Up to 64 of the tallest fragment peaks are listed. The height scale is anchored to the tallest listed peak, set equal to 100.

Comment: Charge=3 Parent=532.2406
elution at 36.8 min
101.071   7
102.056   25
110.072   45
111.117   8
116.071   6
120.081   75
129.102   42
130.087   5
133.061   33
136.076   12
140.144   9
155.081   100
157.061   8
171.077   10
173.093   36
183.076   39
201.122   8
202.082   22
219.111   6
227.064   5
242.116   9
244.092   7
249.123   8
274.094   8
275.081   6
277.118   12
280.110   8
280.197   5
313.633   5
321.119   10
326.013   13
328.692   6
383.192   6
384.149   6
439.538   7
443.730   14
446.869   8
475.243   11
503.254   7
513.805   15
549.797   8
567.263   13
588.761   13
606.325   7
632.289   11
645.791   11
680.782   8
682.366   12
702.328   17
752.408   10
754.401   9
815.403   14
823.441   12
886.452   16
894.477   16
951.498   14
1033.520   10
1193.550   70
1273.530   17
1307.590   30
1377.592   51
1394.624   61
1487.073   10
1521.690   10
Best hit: EASNC(cam)FAIRHFEN 0.99
Calculated monoisotopic mass: 1593.6994 Da | Precursor error: +0.3 ppm | Matched intensity: 55% | Backbone bonds with an ion: 7 of 12 | Protein's organism: Homo sapiens | Neutral mass: 1593.700 Da | Order taken from the database: E1-A2, A7-I8, R9-E12
Annotation: {"y1": 133.061, "y5": 702.328, "y7": 886.452, "y7++": 443.730, "y8": 1033.520, "y9": 1193.550, "y10": 1307.590, "y11": 1394.624, "y2-H2O": 244.092, "y9-NH3++": 588.761, "y10-NH3++": 645.791, "y11-NH3": 1377.592, "b2-H2O": 183.076, "b4-H2O": 384.149, "a1": 102.056, "a2": 173.093, "int SN": 202.082, "int FA": 219.111, "int FE-CO": 249.123, "int NC(cam)": 275.081, "int FE": 277.118, "imm(H)": 110.072, "imm(F)": 120.081}

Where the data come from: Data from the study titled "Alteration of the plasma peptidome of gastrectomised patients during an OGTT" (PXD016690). The sample was obtained from Homo sapiens. Conditions of this sample: material: blood plasma; extract: acetonitrile precipitation and HLB solid-phase extraction (peptides). These are peptides measured without any protease digest. MS used: Q Exactive.